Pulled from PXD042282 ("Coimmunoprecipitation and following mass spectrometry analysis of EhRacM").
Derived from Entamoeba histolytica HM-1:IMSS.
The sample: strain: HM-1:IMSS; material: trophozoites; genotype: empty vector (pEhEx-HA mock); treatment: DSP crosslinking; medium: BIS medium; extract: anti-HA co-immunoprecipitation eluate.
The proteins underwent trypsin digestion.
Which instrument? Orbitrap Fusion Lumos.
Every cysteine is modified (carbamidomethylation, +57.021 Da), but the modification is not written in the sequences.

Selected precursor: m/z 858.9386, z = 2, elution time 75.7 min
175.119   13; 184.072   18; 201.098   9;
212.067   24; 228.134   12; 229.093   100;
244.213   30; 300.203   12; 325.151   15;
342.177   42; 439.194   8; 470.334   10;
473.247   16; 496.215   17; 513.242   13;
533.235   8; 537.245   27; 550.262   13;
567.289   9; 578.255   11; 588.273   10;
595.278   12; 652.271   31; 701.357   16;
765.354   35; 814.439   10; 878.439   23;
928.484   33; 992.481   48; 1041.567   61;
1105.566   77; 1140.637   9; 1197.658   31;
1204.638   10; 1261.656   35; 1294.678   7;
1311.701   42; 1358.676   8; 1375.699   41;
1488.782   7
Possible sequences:
1) NNLNGVLNLLDSM(+15.99)QR, probability 0.99
Molecular formula: C70H121N23O25S | Calculated mass: 1715.8625 Da | Precursor error: +0.1 ppm | Matched intensity: 88% | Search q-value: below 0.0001 | Taxon: Entamoeba histolytica | Order not fixed by the main ion series: S12-Q14
Peak labels: 175.119 y1; 537.245 y4; 652.271 y5; 765.354 y6; 878.439 y7; 992.481 y8; 1105.566 y9; 1204.638 y10; 1261.656 y11; 1375.699 y12; 1488.782 y13; 229.093 b2; 342.177 b3; 513.242 b5; 473.247 y4-CH4SO; 588.273 y5-CH4SO; 701.357 y6-CH4SO; 814.439 y7-CH4SO; 928.484 y8-CH4SO; 1041.567 y9-CH4SO; 1140.637 y10-CH4SO; 1197.658 y11-CH4SO; 1311.701 y12-CH4SO; 1358.676 y12-NH3; 212.067 b2-NH3; 325.151 b3-NH3; 439.194 b4-NH3; 496.215 b5-NH3; 595.278 b6-NH3; 201.098 a2; 228.134 NL internal